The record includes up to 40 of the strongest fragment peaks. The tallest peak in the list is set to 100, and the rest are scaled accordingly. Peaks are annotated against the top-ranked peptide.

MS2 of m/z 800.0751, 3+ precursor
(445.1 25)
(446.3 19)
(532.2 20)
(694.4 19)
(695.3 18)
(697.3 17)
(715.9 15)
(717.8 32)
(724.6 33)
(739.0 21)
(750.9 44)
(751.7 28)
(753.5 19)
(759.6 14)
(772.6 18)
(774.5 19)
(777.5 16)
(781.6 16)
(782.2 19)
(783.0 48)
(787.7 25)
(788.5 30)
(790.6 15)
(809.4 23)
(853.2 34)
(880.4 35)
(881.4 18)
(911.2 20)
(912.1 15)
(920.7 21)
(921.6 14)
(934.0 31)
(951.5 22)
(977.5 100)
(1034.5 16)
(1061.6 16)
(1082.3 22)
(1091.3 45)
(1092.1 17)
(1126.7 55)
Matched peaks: 445.1 [y4]; 532.2 [y5 +S]; 695.3 [y6 +Y]; 809.4 [y7 +N]; 880.4 [y8 +A]; 951.5 [y9 +A]; 724.6 [b13²⁺]; 934.0 [b17²⁺]; 977.5 [b18²⁺ +S]; 1034.5 [b19²⁺ +N]; 1091.3 [b20²⁺ +L]; 1126.7 [b21²⁺ +A]; 750.9 [b14-H2O²⁺]; 881.4 [y8 M+1]
Hits: {"KLTDEEIAFIAESAANYSNLAK": 0.90}
Modifications: none | Error: -1.2 ppm

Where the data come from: Proteolysis was carried out with trypsin. Fragmentation was done with CID. Low-resolution MS/MS; allow 0.5 m/z on fragment masses.